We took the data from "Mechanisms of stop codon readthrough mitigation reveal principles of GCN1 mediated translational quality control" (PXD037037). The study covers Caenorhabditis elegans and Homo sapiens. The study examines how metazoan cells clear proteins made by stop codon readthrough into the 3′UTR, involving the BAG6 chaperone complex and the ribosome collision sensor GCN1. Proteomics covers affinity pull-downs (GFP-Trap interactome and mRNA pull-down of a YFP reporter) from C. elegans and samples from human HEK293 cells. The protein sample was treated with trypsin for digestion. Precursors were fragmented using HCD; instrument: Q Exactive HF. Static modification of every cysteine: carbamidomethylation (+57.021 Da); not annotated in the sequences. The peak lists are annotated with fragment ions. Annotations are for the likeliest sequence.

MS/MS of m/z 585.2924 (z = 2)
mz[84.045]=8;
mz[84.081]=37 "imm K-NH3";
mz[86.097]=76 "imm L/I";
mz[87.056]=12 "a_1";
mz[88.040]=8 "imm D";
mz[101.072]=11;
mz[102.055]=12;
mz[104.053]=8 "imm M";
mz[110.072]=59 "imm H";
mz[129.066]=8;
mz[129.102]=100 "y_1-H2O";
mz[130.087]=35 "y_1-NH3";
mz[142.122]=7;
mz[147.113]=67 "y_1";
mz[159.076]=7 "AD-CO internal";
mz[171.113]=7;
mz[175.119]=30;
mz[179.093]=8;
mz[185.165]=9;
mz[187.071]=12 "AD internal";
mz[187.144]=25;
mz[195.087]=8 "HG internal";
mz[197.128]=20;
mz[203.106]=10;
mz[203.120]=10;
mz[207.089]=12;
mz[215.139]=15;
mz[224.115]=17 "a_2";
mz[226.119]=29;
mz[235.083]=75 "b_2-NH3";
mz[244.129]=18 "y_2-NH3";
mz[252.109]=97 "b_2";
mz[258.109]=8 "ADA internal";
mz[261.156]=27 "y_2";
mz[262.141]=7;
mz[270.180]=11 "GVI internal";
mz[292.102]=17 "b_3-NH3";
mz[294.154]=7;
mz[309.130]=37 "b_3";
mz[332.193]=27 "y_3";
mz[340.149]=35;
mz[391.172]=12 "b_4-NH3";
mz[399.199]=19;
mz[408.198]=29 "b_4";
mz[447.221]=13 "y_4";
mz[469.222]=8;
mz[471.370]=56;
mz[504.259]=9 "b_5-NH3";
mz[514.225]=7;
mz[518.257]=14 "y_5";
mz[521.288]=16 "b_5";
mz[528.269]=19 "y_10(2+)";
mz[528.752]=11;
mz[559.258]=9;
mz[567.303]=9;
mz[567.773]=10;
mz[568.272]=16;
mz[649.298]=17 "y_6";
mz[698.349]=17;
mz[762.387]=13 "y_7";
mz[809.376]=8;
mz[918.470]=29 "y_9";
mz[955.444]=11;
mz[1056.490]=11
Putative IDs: {"NHGVIMADANK": 0.99}
PTMs: none | Precursor error: +3.7 ppm | Taxon: Caenorhabditis elegans | Neutral mass: 1168.570 Da | Order not fixed by the main ion series: none